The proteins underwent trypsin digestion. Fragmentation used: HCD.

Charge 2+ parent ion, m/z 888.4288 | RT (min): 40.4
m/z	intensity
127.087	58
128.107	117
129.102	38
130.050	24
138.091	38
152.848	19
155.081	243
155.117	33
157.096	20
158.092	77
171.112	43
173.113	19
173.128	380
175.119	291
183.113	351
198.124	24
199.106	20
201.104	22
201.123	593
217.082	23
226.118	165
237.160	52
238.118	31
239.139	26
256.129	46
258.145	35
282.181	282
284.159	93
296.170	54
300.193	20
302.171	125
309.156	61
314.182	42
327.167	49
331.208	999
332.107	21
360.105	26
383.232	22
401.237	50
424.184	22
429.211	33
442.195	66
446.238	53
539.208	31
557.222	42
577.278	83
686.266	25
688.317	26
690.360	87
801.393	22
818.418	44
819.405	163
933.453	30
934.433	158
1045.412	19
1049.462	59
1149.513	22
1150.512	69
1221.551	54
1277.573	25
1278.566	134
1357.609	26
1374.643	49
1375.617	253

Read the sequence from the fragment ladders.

The 2+ precursor at m/z 888.4288 corresponds to a neutral mass of 1774.843 Da.

y-ion ladder, read starting at the C-terminus, from H2O plus a proton (19.018):
y1 175.119: +156.101 = R
y ion 331.208: +156.089 = a gap (could be R, or G + V, in either order)
y ion 446.238: +115.030 = D
y ion 577.278: +131.040 = M
y ion 690.360: +113.082 = L/I
y ion 819.405: +129.045 = possibly E
y ion 934.433: +115.028 = D
y ion 1049.462: +115.029 = D
y ion 1150.512: +101.050 = T
y ion 1221.551: +71.039 = A
y ion 1278.566: +57.015 = G
y ion 1375.617: +97.051 = P
Beyond the last y ion, up to the whole peptide (MH+): 400.23 = a gap of unknown composition

The b ions, taken from the N-terminus, build up from a proton (1.007):
b2 201.123: +200.116 = a gap (could be L/I + S, or T + V, in either order)
b3 300.193: +99.070 = V
b4 401.237: +101.044 = T

Sequence with mass gaps: {200.116}VTPGATDD{129.045}LMD{156.089}R. L stands for leucine or isoleucine, which have the same mass.

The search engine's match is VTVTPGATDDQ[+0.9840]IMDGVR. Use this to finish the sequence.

200.116: VT, 200.116 by calculation
129.045: Q[+0.9840], 129.043 by calculation
156.089: GV, 156.090 by calculation
The peptide's calculated mass is 1774.841 Da.

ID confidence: 0.98
Identified fragments: 331.208 = y3, 201.123 = b2, 173.128 = a2, 183.113 = b2-H2O, 175.119 = y1, 282.181 = b3-H2O, 1375.617 = y13, 155.081 = internal PG, 226.118 = internal PGA, 819.405 = y7, 934.433 = y8, 1278.566 = y12, 302.171 = internal TVT, 284.159 = internal TVT-H2O, 690.360 = y6, 577.278 = y5, 158.092 = y1-NH3, 1150.512 = y10, 442.195 = internal PGATD, 1049.462 = y9, 127.087 = internal PG-CO, 1221.551 = y11, 446.238 = y4, 401.237 = b4, 327.167 = internal TPGA, 256.129 = internal TPG, 171.112 = internal TP-CO, 314.182 = y3-NH3, 557.222 = internal PGATDD, 129.102 = internal GV-CO, 429.211 = y4-NH3, 238.118 = internal TPG-H2O, 360.105 = internal DDQ[+0.9840], 1357.609 = y13-H2O, 688.317 = y13++, 217.082 = internal TD, 801.393 = y7-H2O, 383.232 = b4-H2O, 332.107 = internal TDD, 199.106 = internal TP, 157.096 = internal GV, 300.193 = b3